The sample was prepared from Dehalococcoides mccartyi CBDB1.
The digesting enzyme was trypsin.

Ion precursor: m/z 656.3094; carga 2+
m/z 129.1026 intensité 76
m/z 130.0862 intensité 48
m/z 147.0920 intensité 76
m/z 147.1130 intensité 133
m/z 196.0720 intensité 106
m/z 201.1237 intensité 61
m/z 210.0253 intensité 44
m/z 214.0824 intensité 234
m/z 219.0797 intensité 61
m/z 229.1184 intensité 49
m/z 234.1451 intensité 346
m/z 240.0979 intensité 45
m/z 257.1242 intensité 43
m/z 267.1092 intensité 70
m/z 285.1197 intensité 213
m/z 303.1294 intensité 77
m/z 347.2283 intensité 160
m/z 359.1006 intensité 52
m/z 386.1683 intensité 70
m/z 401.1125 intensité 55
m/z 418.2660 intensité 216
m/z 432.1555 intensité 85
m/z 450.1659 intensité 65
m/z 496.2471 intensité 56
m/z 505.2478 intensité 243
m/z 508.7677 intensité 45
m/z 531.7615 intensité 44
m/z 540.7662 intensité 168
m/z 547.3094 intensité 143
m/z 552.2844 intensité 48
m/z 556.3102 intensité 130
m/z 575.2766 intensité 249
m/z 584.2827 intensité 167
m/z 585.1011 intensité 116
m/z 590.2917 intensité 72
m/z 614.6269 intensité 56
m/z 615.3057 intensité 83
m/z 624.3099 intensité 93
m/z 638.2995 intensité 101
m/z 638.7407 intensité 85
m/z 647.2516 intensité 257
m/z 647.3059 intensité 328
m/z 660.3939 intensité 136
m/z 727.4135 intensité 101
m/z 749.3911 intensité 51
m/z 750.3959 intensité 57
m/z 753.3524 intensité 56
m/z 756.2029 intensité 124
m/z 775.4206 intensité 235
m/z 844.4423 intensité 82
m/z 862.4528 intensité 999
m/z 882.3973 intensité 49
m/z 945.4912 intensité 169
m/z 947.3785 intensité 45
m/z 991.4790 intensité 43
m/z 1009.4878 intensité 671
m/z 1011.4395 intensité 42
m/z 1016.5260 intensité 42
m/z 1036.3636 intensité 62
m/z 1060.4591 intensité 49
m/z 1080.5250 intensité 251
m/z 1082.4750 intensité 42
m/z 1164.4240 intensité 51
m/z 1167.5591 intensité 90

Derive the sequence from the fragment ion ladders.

The precursor ion at m/z 656.3094 carries charge 2+, so its neutral mass is 1310.604 Da.

The y-ion series, read from the C-terminus, with a start of 19.018 (water plus a proton):
y1 147.1130: +128.0952 = K
y2 234.1451: +87.0321 = S
y3 347.2283: +113.0832 = L/I
y4 418.2660: +71.0377 = A
y5 547.3094: +129.0434 = E
y6 660.3939: +113.0845 = L/I
y7 775.4206: +115.0267 = D
y8 862.4528: +87.0322 = S
y9 1009.4878: +147.0350 = M(+15.99)
y10 1080.5250: +71.0372 = A
y11 1167.5591: +87.0341 = S
Going from the last y ion to the whole peptide (MH+): 144.05 = a gap that fits G + S (order open)

b fragments, read from the N-terminus, starting with one proton (1.007):
b ion 303.1294: +302.1221 = a gap, left open
b ion 450.1659: +147.0365 = M(+15.99)

Combined: <gap 144.05>SAM[Oxidation]SDLEALSK. These steps give only the mass of each gap. Each L may be isoleucine.

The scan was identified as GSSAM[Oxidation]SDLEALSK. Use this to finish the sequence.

Gap 144.05 -> GS (144.053)
Its calculated mass is 1310.602 Da, and the precursor gives 1310.604.

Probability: 99%
Peak assignments: 862.4528: y8, 1009.4878: y9, 234.1451: y2, 647.3059: p-H2O^2, 1080.5250: y10, 575.2766: y11-H2O^2, 505.2478: y9^2, 775.4206: y7, 214.0824: b3-H2O, 418.2660: y4, 285.1197: b4-H2O, 945.4912: y9-CH4SO, 540.7662: y10^2, 584.2827: y11^2, 347.2283: y3, 547.3094: y5, 660.3939: y6, 147.1130: y1, 624.3099: p-CH4SO^2, 1167.5591: y11, 432.1555: b5-H2O, 844.4423: y8-H2O, 303.1294: b4, 129.1026: y1-H2O, 386.1683: b5-CH4SO, 450.1659: b5, 201.1237: internal LS, 219.0797: internal AM[Oxidation], 496.2471: y9-H2O^2, 1060.4591: b11-H2O, 130.0862: y1-NH3, 552.2844: y11-CH4SO^2, 508.7677: y10-CH4SO^2, 947.3785: b10-H2O, 531.7615: y10-H2O^2, 991.4790: y9-H2O, 1016.5260: y10-CH4SO
Likely also present: DLAEEYGADTAR (2+), giving 229.1184: b2, 590.2917: y6, 753.3524: y7, 882.3973: y8, 1011.4395: y9, 1082.4750: y10